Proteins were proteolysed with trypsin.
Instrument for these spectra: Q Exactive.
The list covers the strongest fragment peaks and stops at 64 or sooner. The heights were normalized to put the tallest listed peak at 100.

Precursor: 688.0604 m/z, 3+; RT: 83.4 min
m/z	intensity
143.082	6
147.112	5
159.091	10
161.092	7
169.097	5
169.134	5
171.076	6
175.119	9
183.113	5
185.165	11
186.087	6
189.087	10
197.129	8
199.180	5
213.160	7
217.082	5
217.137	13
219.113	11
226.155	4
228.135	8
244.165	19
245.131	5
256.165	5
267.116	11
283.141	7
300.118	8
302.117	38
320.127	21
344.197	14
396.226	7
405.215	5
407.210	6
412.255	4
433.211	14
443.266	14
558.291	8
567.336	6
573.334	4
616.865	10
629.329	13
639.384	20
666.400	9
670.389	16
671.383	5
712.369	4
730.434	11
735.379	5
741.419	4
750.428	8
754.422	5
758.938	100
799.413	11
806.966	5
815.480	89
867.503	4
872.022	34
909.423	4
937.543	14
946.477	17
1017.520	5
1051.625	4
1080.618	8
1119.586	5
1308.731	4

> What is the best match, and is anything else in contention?
STMILGQVVGVYRKLQGGR 99%

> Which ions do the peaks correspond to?
175.12 is y1, 567.34 is y10++, 616.87 is y11++, 666.40 is y12++, 730.43 is y13++, 758.94 is y14++, 815.48 is y15++, 872.02 is y16++, 937.54 is y17++, 189.09 is b2, 320.13 is b3, 433.21 is b4, 750.43 is y14-NH3++, 806.97 is y15-NH3++, 171.08 is b2-H2O, 302.12 is b3-H2O, 161.09 is a2, 405.22 is a4, 186.09 is GQ internal, 217.14 is MI-CO internal, 245.13 is MI internal, 256.17 is VVG internal, 412.26 is ILGQ internal
Looks chimeric with: LNANAGDVDAAALLSHELIR (3+, m/z 688.37): 228.14 is b2, 754.42 is y6, 867.50 is y7, 1051.63 is y9, 1308.73 is y12